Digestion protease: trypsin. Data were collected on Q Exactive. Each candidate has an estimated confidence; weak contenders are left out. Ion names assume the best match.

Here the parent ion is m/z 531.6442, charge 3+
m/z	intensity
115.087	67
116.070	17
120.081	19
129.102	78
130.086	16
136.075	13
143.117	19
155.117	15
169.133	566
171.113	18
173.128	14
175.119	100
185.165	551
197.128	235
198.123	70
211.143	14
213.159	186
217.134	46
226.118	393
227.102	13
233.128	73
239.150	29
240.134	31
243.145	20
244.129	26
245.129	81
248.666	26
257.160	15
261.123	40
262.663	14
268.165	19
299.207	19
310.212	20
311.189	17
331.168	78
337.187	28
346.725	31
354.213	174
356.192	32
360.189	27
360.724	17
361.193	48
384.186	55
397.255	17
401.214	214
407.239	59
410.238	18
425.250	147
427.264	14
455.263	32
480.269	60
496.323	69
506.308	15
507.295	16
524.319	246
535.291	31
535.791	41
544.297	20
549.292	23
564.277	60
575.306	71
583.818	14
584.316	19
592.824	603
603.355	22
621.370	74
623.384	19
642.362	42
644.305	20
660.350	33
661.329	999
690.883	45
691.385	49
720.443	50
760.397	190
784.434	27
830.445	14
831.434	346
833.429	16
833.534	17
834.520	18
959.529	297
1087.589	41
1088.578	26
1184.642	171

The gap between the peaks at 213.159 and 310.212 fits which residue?
The residue matching the gap of 97.053 is proline (P), residue mass 97.053.

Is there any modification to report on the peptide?
Yes (deamidation on Q13).

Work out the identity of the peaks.
- Imm-Y, 136.075
- internal AV-CO, 143.117
- internal PV-CO, 169.133
- internal AV, 171.113
- y1, 175.119
- a2, 185.165
- internal PV, 197.128
- internal PQ-CO, 198.123
- internal LP, 211.143
- b2, 213.159
- internal PQ, 226.118
- internal PQ[+0.9840], 227.102
- internal PY-CO, 233.128
- internal QK, 257.160
- internal PY, 261.123
- internal AVP, 268.165
- internal KAV, 299.207
- b3, 310.212
- y5 2+, 331.168
- internal PQK, 354.213
- internal VPY, 360.189
- y3-NH3, 384.186
- y3, 401.214
- internal PQKA, 425.250
- internal QKAV, 427.264
- y8 2+, 480.269
- internal PQKAV, 524.319
- y9 2+, 544.297
- y4, 564.277
- y10-NH3 2+, 584.316
- y10 2+, 592.824
- internal PVPQKA, 621.370
- y11 2+, 642.362
- y5-NH3, 644.305
- y5, 661.329
- y12 2+, 690.883
- y12 2+ isotope, 691.385
- y6, 760.397
- y7, 831.434
- y8, 959.529
- y9, 1087.589
- y10, 1184.642

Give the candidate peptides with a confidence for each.
VLPVPQKAVPYPQ[+0.9840]R - strong, 95%

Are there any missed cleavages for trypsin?
missed=1; after K7.